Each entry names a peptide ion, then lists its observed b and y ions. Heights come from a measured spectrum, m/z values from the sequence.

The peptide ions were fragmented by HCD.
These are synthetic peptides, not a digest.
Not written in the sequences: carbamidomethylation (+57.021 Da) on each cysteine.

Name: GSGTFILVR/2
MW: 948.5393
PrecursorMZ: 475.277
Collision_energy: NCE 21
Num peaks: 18
145.061 26 b2
175.119 17 y1
202.082 3 b3
274.187 22 y2
303.130 34 b4
324.216 11 y5++
374.739 7 y6++
387.271 57 y3
403.250 7 y7++
446.766 4 y8++
450.198 12 b5
500.355 77 y4
563.282 8 b6
647.424 100 y5
676.366 3 b7
748.472 16 y6
775.435 3 b8
805.493 49 y7

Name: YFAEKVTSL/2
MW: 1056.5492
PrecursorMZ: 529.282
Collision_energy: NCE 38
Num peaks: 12
132.102 84 y1
219.134 86 y2
311.139 100 b2
320.182 14 y3
382.176 37 b3
419.250 6 y4
511.219 9 b4
547.345 74 y5
676.388 52 y6
738.382 12 b6
747.425 83 y7
894.493 16 y8

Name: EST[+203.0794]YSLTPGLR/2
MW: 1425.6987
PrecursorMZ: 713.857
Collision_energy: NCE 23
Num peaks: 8
175.119 6 y1
217.082 6 b2
442.277 100 y4
453.756 2 y8++
543.325 82 y5
656.409 42 y6
743.441 69 y7
906.504 28 y8

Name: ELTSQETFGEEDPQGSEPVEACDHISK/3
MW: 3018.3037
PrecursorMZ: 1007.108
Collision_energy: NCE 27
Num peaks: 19
234.145 9 y2
243.134 16 b2
484.288 22 y4
559.272 11 b5
578.277 72 y10++
642.798 9 y11++
688.315 10 b6
714.825 11 y13++
827.380 100 y15++
830.383 32 y7
949.415 29 y17++
959.425 15 y8
1042.447 73 y19++
1155.546 88 y10
1166.505 97 y21++
1231.027 53 y22++
1338.572 16 y24++
1389.096 32 y25++
1428.642 10 y13

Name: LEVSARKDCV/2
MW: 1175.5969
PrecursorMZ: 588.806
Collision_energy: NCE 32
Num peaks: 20
243.134 88 b2
278.117 12 y2
342.202 5 b3
374.692 1 y6++
393.144 2 y3
418.208 24 y7++
450.251 4 b8++
467.742 59 y8++
500.271 1 b5
521.239 5 y4
530.266 8 b9++
532.264 37 y9++
656.373 3 b6
677.340 6 y5
748.377 17 y6
784.468 7 b7
835.409 98 y7
899.495 14 b8
934.477 100 y8
1063.520 26 y9

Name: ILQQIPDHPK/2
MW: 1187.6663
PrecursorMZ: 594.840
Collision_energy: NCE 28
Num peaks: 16
147.113 2 y1
227.175 18 b2
244.166 17 y2
297.156 2 y5++
355.234 18 b3
381.224 13 y3
481.756 19 y8++
483.293 24 b4
496.251 2 y4
538.298 19 y9++
593.304 100 y5
596.377 13 b5
706.388 27 y6
834.447 30 y7
962.505 27 y8
1075.589 4 y9

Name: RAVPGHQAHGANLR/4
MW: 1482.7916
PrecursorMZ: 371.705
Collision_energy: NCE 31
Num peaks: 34
175.119 25 y1
228.146 39 b2
288.203 11 y2
309.677 14 b6++
318.839 30 b9+++
327.214 100 b3
334.185 24 y6++
335.178 29 y9+++
337.846 13 b10+++
354.185 2 y10+++
361.525 2 b11+++
369.704 5 y7++
373.706 39 b7++
386.536 15 y11+++
402.246 33 y3
409.225 24 b8++
424.267 3 b4
433.733 5 y8++
473.283 21 y4
477.754 3 b9++
481.288 63 b5
502.263 22 y9++
506.265 4 b10++
530.305 94 y5
530.773 21 y10++
541.784 2 b11++
579.300 12 y11++
598.805 2 b12++
618.347 14 b6
667.363 27 y6
738.401 29 y7
746.406 2 b7
817.443 3 b8
866.459 19 y8

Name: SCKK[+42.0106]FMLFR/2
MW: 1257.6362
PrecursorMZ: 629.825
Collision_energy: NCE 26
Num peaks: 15
175.119 24 y1
248.070 46 b2
322.187 21 y2
376.165 9 b3
435.271 15 y3
506.294 70 y7++
546.270 42 b4
566.312 35 y4
586.309 34 y8++
693.339 15 b5
713.380 94 y5
883.486 100 y6
937.463 5 b7
1011.581 59 y7
1084.532 7 b8

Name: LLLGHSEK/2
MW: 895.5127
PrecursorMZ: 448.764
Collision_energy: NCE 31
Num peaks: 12
147.113 5 y1
227.175 30 b2
250.627 2 y4++
276.155 2 y2
279.138 2 y5++
335.680 10 y6++
363.187 16 y3
392.222 8 y7++
500.246 15 y4
557.268 45 y5
670.352 100 y6
783.436 26 y7

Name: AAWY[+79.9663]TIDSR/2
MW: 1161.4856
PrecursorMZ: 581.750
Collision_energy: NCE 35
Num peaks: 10
143.081 8 b2
175.119 18 y1
262.151 100 y2
329.161 5 b3
377.178 15 y3
490.262 8 y4
510.713 10 y7++
591.310 43 y5
834.339 71 y6
1020.419 18 y7